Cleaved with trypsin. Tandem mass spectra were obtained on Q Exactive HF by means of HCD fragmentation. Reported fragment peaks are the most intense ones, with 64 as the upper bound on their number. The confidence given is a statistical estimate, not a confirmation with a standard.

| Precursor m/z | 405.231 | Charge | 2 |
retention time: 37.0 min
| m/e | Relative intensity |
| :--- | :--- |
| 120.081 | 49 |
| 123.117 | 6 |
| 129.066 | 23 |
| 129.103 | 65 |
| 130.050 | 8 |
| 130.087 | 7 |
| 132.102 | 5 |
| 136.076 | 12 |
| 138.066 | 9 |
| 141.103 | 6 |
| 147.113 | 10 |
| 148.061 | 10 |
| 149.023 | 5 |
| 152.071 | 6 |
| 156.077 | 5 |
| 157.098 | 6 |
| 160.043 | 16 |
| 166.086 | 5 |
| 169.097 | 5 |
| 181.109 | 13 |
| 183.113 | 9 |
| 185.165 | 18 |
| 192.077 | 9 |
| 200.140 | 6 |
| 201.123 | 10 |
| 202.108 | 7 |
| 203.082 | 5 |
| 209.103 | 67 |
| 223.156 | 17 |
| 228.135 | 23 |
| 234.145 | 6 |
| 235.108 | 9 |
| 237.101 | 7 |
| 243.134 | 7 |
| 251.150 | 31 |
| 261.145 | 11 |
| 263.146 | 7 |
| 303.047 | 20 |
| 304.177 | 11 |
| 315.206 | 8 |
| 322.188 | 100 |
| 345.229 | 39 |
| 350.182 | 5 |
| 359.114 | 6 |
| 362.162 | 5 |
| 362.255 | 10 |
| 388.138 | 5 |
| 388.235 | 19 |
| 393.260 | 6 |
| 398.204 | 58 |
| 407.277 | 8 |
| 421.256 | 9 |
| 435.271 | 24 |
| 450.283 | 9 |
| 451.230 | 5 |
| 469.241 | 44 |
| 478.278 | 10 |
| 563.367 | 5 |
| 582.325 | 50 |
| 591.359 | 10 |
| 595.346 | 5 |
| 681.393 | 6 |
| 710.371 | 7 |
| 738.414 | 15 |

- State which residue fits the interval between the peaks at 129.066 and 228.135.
  gap=99.069; residue=valine (V); residue mass=99.068

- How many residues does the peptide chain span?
  Length: 8 residues.

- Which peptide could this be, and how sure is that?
  AGVLAHLE - secure, 99%

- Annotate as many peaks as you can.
  322.188 = internal LAH, 398.204 = y3, 582.325 = y5, 469.241 = y4, 435.271 = internal LAHL, 228.135 = b3, 129.066 = b2, 738.414 = y7, 261.145 = y2, 148.061 = y1, 421.256 = internal VLAH, 130.050 = y1-H2O, 243.134 = y2-H2O, 200.140 = a3, 681.393 = y6, 451.230 = y4-H2O

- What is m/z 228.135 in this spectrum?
  m/z 228.135 is labelled b3, which refers to the first 3 residues (AGV), charge 1+.

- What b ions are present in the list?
  b2 and b3.